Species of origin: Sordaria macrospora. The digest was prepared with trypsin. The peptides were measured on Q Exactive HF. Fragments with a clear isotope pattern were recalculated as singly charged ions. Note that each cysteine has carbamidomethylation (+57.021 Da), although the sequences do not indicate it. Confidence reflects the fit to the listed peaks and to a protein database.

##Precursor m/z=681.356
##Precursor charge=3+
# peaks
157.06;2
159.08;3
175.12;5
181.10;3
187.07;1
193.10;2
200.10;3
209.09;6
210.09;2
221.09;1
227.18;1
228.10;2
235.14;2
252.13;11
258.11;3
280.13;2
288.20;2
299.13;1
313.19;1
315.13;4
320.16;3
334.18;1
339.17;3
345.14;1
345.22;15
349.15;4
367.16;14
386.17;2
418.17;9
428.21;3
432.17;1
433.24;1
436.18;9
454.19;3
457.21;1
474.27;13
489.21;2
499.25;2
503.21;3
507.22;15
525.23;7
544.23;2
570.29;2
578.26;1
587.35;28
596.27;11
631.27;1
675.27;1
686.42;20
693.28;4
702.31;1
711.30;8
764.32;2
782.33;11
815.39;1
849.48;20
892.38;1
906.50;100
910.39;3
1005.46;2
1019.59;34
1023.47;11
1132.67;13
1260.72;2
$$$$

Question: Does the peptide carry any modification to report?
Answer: Yes; cyclisation to pyroglutamate on the N-terminus.

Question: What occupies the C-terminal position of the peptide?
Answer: That is arginine (R).

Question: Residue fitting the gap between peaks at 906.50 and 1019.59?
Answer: Peak-to-peak difference 113.09; matches leucine or isoleucine (L/I), residue mass 113.08.

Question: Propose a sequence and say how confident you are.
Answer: [Gln->pyro-Glu]-QPASSAADAQLLGYVLEGIR
Match probability: 0.99

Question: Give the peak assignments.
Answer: int AS (159.08), y1 (175.12), a2 (181.10), int AD (187.07), int GY-28 (193.10), int AQ (200.10), b2 (209.09), int GY (221.09), int LL (227.18), a3 (252.13), int AAD (258.11), b3 (280.13), y2 (288.20), int AQL (313.19), int DAQ (315.13), int GYV (320.16), int LGY (334.18), a4 (339.17), int SAAD (345.14), y3 (345.22), b4-18 (349.15), b4 (367.16), int ADAQ (386.17), int DAQL (428.21), int LGYV (433.24), b5-18 (436.18), y4 (474.27), b6-18 (507.22), b6 (525.23), b7-18 (578.26), y5 (587.35), b7 (596.27), y6 (686.42), b8-18 (693.28), b8 (711.30), b9-18 (764.32), b9 (782.33), y7 (849.48), b10-18 (892.38), y8 (906.50), b10 (910.39), b11-18 (1005.46), y9 (1019.59), b11 (1023.47), y10 (1132.67)

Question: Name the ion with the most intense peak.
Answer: The identity of the m/z 906.50 peak is y8: the last 8 residues (GYVLEGIR), charge 1+.

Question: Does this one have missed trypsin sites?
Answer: Count: 0.